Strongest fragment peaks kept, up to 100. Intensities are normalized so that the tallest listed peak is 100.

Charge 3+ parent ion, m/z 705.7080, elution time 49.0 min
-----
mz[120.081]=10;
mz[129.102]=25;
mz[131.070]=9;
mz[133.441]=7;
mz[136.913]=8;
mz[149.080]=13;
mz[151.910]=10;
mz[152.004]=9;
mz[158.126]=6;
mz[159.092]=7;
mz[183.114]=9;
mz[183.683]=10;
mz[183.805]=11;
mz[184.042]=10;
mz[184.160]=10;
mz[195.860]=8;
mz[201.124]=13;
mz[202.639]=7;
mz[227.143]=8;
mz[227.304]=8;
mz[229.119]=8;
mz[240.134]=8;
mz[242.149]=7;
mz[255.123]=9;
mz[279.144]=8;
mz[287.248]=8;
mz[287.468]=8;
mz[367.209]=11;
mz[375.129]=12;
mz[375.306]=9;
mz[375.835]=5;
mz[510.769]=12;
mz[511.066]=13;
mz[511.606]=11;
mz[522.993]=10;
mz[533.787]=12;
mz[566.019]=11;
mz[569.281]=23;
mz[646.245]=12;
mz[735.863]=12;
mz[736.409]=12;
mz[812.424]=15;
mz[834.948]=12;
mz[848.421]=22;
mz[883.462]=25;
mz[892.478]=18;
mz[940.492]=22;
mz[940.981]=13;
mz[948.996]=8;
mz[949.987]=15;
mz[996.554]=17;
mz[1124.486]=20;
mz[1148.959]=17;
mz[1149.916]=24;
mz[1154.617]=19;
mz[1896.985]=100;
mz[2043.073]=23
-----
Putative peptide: EVLQRGEALSALDSKANNLS, probability 0.90
PTMs: none; Elemental formula: C88H151N27O33; Monoisotopic mass: 2114.0968 Da; Error: +2.6 ppm; Matched intensity: 34%; Bonds covered: 8 of 19; Protein's organism: Homo sapiens; Residues the ladder does not order: E1-V2, L3-E7, S10-A11, D13-A16, L19-S20
Fragment annotation: {"1896.985": "b18", "883.462": "b8", "940.492": "b18-NH3++", "848.421": "y8", "1154.617": "b11", "996.554": "b9", "812.424": "b7", "201.124": "a2", "834.948": "b16++", "533.787": "b10-NH3++", "948.996": "b18++", "229.119": "b2"}

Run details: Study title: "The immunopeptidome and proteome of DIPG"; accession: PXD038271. This sample is of Homo sapiens origin. Recorded for this sample: strain: SU-DIPG35; material: cultured cells; health: diffuse intrinsic pontine glioma; medium: tumor stem medium; extract: HLA-A2 peptide pull-down (BB7.2); method: Q Exactive Plus, nanoLC-MS/MS DDA. The peptides were analyzed without enzymatic digestion.